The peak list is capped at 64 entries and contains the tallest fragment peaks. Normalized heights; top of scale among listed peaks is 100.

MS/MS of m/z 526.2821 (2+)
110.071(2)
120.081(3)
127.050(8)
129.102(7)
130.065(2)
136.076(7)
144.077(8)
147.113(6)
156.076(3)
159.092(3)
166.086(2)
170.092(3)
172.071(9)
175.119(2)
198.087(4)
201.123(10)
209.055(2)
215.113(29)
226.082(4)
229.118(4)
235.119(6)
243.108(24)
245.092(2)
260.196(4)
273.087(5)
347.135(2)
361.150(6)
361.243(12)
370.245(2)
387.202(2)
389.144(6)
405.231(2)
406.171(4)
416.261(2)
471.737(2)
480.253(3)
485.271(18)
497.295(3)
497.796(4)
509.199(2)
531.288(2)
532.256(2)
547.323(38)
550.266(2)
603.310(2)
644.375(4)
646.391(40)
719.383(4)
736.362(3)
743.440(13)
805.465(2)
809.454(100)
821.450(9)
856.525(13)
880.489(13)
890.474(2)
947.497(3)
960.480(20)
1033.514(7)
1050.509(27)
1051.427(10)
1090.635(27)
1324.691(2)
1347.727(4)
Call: (cam)-NAYVWTLK
ID confidence: more likely than not
Neutral mass: 1050.550 Da
Assigned peaks: y6 (809.45); y5 (646.39); y4 (547.32); a2 (215.11); b2 (243.11); y7 (880.49); y3 (361.24); b1 (172.07); a1 (144.08); immonium Y (136.08); y1-H2O (129.10); y1 (147.11); b3-NH3 (389.14); y2 (260.20); b3 (406.17); b2-NH3 (226.08); immonium W (159.09); YVWT internal (550.27); y6(2+) (405.23); VWT internal (387.20)

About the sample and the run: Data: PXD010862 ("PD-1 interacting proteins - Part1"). Source species: Mus musculus. The study identifies proteins interacting with the coinhibitory receptor PD-1 in primary mouse CD4+ effector T cells by affinity purification of endogenously Twin-Strep-tagged PD-1 followed by mass spectrometry. Cells from PD-1-OST knock-in mice and from wild-type control mice were left unstimulated or treated with pervanadate for 2, 5 or 15 min, in three independent biological replicates. Experimental condition: material: CD4+ effector T cells; extract: Strep-Tactin affinity purification of PD-1 complexes. Digested with trypsin. The instrument in this experiment was Orbitrap Fusion Lumos. Fragment m/z values are singly charged equivalents where a charge could be assigned, and as recorded otherwise.